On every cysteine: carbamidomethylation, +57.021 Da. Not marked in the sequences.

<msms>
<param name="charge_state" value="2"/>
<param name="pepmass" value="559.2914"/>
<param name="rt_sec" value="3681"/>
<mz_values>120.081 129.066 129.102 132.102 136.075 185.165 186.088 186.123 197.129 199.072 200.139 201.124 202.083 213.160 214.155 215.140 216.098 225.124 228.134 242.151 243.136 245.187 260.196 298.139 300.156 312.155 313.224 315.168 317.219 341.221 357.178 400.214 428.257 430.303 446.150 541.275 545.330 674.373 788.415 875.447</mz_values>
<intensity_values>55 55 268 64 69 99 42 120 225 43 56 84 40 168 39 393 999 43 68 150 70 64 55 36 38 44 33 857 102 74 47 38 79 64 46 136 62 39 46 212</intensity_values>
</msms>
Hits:
* EISNEDLGKL	0.99
Matched intensity: 40%
Bond coverage: 8 of 9
Observed mass: 1116.568 Da
Termini: one end was not made by the enzyme
Stretches of unproven order: E1-I2
Explained peaks:
ion	m/z
y1	132.102
y2	260.196
y3	317.219
y4	430.303
y5	545.330
y6	674.373
y7	788.415
y8	875.447
b2	243.136
b2-H2O	225.124
b3-H2O	312.155
a2	215.140
int(ISN)	315.168
int(SNED)	446.150

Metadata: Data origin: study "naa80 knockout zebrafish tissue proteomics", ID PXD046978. The sample was sourced from Danio rerio. Sample conditions: material: gut; genotype: wild type. Cleaved with trypsin. The instrument in this experiment was Orbitrap Exploris 480; ions were fragmented by HCD.